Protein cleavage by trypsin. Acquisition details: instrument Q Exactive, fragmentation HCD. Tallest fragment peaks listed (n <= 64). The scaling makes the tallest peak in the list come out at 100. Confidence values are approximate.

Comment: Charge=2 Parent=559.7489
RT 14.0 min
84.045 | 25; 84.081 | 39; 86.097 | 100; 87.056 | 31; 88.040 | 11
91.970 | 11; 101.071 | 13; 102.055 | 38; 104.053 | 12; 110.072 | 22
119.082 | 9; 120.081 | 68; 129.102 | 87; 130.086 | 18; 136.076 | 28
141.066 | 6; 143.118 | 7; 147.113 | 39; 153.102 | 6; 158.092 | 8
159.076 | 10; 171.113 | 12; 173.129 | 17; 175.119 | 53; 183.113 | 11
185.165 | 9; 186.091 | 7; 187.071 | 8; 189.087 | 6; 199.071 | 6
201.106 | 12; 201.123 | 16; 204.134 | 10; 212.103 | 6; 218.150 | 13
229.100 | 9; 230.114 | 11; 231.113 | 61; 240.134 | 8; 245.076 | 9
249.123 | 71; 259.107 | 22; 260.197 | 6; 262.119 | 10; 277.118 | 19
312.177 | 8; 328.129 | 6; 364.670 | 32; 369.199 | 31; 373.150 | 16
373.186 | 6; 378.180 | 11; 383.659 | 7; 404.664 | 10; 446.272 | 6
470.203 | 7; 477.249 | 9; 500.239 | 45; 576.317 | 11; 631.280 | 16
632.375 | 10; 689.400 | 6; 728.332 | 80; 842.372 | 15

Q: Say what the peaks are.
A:
m/z 175.119: y1 +R
m/z 312.177: y2 +H
m/z 369.199: y3 +G
m/z 500.239: y4 +M
m/z 631.280: y5 +M
m/z 728.332: y6 +P
m/z 364.670: y6²⁺
m/z 842.372: y7 +N
m/z 277.118: b2 +EF
m/z 158.092: y1-NH3
m/z 259.107: b2-H2O
m/z 373.150: b3-H2O
m/z 470.203: b4-H2O
m/z 102.055: a1
m/z 249.123: a2
m/z 201.106: int PM-CO
m/z 212.103: int NP
m/z 229.100: int PM
m/z 262.119: int FN
m/z 84.045: Imm-E-H2O
m/z 87.056: Imm-N
m/z 104.053: Imm-M
m/z 110.072: Imm-H
m/z 120.081: Imm-F

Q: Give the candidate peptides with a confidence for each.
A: EFNPMMGHR
ID confidence: 99%

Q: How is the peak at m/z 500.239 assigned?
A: m/z 500.239 represents y4, namely the last 4 residues (MGHR), charge 1+.

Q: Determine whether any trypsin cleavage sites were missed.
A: Missed sites: 0.